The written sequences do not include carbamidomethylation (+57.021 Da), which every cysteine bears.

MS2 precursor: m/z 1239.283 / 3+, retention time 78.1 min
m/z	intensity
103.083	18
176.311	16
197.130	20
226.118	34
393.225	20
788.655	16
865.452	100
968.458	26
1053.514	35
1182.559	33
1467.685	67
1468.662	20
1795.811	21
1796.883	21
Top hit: VPVDGNKEEPQICVIELGGTIGDIEGMPFVEAFR
Confidence in the match: toss-up, 60%
Could also be: something else, toss-up, 40%
Neutral mass: 3714.827 Da
What each peak is:
  197.13 b2
  226.12 int PQ
  393.23 y3
  865.45 y7
  968.46 b9
  1053.51 y9
  1182.56 y10
  1467.69 y13

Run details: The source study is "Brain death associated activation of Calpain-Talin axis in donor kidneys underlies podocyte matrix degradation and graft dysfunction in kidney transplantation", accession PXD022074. Source organism: Homo sapiens. Experimental condition: run type: fraction series; material: kidney cortex biopsy, pooled; fraction: gel slice 11. Digestion: trypsin. Measurements were performed with Q Exactive HF as the instrument.